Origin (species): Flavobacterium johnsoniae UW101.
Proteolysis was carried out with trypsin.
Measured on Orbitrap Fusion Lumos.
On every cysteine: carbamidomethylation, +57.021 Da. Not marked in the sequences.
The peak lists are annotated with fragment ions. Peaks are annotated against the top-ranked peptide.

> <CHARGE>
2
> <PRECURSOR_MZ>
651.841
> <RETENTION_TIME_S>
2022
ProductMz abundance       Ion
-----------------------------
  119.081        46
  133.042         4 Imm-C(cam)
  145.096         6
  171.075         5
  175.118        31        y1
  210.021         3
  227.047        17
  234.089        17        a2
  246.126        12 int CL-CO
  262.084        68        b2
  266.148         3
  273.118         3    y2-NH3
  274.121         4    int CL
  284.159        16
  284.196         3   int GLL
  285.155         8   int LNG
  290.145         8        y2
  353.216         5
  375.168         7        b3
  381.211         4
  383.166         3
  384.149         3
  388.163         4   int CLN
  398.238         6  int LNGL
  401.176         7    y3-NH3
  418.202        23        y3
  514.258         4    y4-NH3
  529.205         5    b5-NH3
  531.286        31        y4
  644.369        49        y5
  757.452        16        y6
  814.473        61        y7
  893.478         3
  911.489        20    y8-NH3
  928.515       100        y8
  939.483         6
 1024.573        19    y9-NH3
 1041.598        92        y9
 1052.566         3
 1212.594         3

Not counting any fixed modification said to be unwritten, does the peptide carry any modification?
No modification to report.

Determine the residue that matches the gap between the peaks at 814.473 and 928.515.
The residue matching the gap of 114.042 is asparagine (N), residue mass 114.043.

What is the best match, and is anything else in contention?
TCLNGLLIQDR, 0.99

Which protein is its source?
Bifunctional purine biosynthesis protein PurH (purH, A5FJX9), residues 360 to 370.

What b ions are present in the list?
b2 and b3.